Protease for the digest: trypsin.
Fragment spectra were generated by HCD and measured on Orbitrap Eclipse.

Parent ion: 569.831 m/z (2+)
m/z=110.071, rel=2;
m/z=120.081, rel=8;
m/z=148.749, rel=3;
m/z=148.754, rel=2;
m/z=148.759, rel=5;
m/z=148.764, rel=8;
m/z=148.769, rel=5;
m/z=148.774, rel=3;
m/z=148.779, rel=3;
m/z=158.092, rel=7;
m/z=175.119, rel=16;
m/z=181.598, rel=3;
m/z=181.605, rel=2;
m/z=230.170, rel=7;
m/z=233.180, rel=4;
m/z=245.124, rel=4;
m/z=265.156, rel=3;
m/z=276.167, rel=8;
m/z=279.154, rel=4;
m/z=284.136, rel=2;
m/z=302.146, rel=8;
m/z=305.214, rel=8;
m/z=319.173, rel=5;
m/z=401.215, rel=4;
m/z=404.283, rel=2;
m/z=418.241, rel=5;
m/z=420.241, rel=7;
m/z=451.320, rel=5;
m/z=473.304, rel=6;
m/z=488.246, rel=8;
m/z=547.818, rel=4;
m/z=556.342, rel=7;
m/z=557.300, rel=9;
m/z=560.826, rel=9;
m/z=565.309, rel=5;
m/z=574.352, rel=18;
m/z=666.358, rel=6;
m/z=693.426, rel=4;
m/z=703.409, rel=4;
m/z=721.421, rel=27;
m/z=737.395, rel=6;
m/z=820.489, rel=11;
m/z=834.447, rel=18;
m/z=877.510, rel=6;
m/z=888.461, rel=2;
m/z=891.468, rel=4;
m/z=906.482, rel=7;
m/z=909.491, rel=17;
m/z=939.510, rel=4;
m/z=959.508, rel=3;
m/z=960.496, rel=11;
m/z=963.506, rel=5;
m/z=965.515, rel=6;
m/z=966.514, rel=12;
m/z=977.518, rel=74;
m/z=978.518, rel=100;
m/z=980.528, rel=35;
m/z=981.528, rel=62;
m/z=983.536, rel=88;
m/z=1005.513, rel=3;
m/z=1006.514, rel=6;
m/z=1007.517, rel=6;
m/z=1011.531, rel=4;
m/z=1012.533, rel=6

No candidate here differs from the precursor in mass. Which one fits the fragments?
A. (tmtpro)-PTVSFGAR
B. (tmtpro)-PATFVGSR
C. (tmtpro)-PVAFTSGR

Chosen: B ((tmtpro)-PATFVGSR).

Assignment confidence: 99%
Peaks accounted for:
y1	175.119
y3	319.173
y4	418.241
y5	565.309
y6	666.358
y7	737.395
b2	473.304
b3	574.352
b4	721.421
b5	820.489
b6	877.510
y1-NH3	158.092
y2-NH3	245.124
y3-NH3	302.146
y4-NH3	401.215
b3-H2O	556.342
b4-H2O	703.409
a4	693.426
precursor-H2O^2	560.826
imm(F)	120.081
whole tag	305.214